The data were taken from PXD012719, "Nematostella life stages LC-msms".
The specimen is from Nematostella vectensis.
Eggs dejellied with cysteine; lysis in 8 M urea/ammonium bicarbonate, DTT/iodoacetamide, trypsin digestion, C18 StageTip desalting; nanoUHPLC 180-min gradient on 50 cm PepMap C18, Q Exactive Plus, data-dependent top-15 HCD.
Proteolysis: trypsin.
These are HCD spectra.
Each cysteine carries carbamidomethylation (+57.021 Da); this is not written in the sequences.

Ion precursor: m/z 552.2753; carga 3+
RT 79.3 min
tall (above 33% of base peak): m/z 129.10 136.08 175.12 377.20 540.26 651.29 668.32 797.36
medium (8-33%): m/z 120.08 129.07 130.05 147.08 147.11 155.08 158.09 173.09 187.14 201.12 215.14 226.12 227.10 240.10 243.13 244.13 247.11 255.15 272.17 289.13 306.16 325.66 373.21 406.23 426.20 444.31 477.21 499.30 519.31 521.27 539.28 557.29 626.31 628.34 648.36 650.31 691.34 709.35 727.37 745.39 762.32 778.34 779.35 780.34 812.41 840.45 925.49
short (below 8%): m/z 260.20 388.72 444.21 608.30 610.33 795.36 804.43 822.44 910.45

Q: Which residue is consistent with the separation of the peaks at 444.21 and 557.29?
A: Gap 113.08: leucine or isoleucine (L/I), residue mass 113.08.

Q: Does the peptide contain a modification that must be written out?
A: None.

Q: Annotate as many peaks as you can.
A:
  175.12 y1 +R
  306.16 y2 +M
  377.20 y3 +A
  540.26 y4 +Y
  668.32 y5 +Q
  797.36 y6 +E
  910.45 y7 +I
  444.21 b4
  557.29 b5 +I
  158.09 y1-NH3
  289.13 y2-NH3
  651.29 y5-NH3
  779.35 y6-H2O
  780.34 y6-NH3
  426.20 b4-H2O
  539.28 b5-H2O
  626.31 b6-H2O
  727.37 b7-H2O
  840.45 b8-H2O
  173.09 a2
  187.14 internal TI-CO
  201.12 internal IS
  215.14 internal TI
  243.13 internal IE
  244.13 internal DK
  136.08 imm. Y

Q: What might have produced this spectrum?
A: EADKISTIEQYAMR
Conf.: confident, 99%
Other possibilities: none in contention

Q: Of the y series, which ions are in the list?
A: y1, y2, y3, y4, y5, y6 and y7.

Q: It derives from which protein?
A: T-complex protein 1 subunit epsilon (NEMVEDRAFT_v1g233945, A7RGP0), residues 442 to 455.